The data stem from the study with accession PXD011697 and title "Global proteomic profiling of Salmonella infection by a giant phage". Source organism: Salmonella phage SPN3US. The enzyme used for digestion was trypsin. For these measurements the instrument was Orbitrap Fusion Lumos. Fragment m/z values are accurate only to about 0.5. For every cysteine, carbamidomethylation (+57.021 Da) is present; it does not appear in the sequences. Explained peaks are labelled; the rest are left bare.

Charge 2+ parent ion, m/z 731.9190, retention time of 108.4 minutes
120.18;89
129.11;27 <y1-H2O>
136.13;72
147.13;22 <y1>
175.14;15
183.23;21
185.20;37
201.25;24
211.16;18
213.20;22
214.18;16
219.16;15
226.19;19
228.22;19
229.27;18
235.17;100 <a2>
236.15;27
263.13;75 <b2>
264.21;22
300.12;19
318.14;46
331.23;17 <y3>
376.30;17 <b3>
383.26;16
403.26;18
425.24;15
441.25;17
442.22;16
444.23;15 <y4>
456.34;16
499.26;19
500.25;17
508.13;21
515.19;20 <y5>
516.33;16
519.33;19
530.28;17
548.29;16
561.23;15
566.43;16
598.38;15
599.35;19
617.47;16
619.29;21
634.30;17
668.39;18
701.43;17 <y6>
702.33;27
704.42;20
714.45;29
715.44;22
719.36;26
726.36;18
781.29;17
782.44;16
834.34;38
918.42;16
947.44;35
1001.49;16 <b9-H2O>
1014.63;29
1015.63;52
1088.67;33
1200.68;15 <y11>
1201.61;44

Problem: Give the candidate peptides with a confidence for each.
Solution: YVLSADIWALLAK (confidence 99%)

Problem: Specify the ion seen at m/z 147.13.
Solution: Peak m/z 147.13 -> y1: the last residue (K), charge 1+.

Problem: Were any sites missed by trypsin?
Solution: None were missed.